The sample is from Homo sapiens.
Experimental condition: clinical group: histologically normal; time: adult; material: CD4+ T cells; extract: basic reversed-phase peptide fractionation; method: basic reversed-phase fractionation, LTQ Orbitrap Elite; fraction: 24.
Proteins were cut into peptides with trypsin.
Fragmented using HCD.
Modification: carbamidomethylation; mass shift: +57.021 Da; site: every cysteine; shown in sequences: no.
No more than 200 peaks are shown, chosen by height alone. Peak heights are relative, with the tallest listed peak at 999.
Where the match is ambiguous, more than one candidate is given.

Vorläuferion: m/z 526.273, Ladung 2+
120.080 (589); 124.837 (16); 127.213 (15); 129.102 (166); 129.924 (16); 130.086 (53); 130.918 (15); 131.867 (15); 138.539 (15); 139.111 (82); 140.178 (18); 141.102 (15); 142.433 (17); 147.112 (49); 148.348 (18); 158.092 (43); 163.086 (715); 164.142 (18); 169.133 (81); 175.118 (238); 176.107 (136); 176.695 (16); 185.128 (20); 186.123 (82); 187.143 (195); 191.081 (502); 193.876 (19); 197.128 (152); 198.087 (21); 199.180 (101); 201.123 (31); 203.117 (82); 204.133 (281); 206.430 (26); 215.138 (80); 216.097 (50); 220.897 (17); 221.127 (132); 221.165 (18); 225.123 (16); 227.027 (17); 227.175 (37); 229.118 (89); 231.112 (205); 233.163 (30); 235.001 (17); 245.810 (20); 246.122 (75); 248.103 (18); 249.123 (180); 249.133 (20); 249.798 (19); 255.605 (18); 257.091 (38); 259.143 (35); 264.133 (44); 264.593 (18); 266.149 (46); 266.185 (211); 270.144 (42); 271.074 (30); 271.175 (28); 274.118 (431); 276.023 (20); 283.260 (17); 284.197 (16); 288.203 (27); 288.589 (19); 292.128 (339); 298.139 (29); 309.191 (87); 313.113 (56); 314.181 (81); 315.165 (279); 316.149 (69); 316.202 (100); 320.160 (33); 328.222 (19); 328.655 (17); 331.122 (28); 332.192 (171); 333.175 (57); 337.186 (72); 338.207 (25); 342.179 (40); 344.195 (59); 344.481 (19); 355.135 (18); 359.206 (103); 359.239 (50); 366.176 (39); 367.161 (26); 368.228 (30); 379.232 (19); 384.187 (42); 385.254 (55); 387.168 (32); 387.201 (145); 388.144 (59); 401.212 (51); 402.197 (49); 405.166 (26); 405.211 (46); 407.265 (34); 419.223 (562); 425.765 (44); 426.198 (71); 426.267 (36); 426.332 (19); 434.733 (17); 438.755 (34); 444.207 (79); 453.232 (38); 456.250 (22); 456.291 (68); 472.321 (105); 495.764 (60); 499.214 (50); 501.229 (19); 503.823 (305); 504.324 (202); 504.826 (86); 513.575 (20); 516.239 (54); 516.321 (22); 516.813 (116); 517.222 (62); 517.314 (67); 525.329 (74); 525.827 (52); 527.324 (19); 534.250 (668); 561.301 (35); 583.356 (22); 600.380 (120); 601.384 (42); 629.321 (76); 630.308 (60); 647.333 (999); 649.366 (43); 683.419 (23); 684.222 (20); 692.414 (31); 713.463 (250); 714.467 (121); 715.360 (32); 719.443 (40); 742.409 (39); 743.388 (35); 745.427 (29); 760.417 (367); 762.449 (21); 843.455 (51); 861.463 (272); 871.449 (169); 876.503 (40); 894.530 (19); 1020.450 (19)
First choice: (+43.01)-FTILDSQGK [near certain, 99%]
PTMs: carbamylation on the N-terminus
Elemental formula: C46H74N12O16
Calculated mass: 1050.5346 Da
Matched intensity: 59%
Species: Homo sapiens
Residues whose order the peaks leave open: none
Marked peaks: 147.112 [y1] | 204.133 [y2] | 332.192 [y3] | 419.223 [y4] | 534.250 [y5] | 647.333 [y6] | 760.417 [y7] | 861.463 [y8] | 191.081 [b1] | 292.128 [b2] | 405.211 [b3] | 129.102 [y1-H2O] | 130.086 [y1-NH3] | 186.123 [y2-H2O] | 314.181 [y3-H2O] | 315.165 [y3-NH3] | 401.212 [y4-H2O] | 402.197 [y4-NH3] | 516.239 [y5-H2O] | 517.222 [y5-NH3] | 629.321 [y6-H2O] | 630.308 [y6-NH3] | 742.409 [y7-H2O] | 743.388 [y7-NH3] | 843.455 [y8-H2O] | 274.118 [b2-H2O] | 387.201 [b3-H2O] | 163.086 [a1] | 264.133 [a2] | 187.143 [int. TI-CO] | 197.128 [int. TI-H2O] | 198.087 [int. SQ-H2O] | 199.180 [int. IL-CO] | 201.123 [int. LD-CO] | 215.138 [int. TI] | 216.097 [int. SQ] | 227.175 [int. IL] | 229.118 [int. LD] | 298.139 [int. LDS-H2O] | 313.113 [int. DSQ-H2O] | 316.149 [int. LDS] | 328.222 [int. TIL] | 331.122 [int. DSQ] | 388.144 [int. DSQG] | 444.207 [int. LDSQ] | 120.080 [immonium F]